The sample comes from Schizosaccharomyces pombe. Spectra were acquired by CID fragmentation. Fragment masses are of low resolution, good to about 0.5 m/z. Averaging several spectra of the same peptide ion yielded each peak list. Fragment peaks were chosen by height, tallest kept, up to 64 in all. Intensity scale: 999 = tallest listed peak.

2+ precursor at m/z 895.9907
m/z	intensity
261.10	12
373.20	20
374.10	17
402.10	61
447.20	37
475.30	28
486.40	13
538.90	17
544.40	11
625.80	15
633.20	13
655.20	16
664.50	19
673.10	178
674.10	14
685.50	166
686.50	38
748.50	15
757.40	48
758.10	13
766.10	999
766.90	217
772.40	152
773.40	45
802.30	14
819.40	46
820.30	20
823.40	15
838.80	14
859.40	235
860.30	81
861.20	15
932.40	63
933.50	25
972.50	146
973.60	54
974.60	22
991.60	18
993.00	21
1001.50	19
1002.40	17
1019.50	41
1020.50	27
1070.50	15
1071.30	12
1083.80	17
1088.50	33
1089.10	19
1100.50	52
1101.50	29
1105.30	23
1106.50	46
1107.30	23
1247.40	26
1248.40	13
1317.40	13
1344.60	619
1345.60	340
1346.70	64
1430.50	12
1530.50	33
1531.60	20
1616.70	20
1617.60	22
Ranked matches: {"FLWPFKLSSPLGGWR": "firm, 99%"}
Modified residues: none; Elemental formula: C90H127N21O18; Intensity explained: 79%; Bonds covered: 8 of 14; Protein match: Large ribosomal subunit protein uL30B (rpl702, P25457); Species: Schizosaccharomyces pombe; Residues the ladder does not order: F1-L2, P4-F5, P10-L11, G12-R15
Fragment ions: 447.20: b3, 475.30: y4, 673.10: y12(2+), 685.50: y6, 686.50: y6+i, 766.10: y13(2+), 772.40: y7, 773.40: y7+i, 819.40: b6, 820.30: b6+i, 859.40: y8, 860.30: y8+i, 932.40: b7, 933.50: b7+i, 972.50: y9, 973.60: y9+i, 1001.50: b8-18, 1019.50: b8, 1020.50: b8+i, 1088.50: b9-18, 1100.50: y10, 1101.50: y10+i, 1106.50: b9, 1107.30: b9+i, 1344.60: y12, 1345.60: y12+i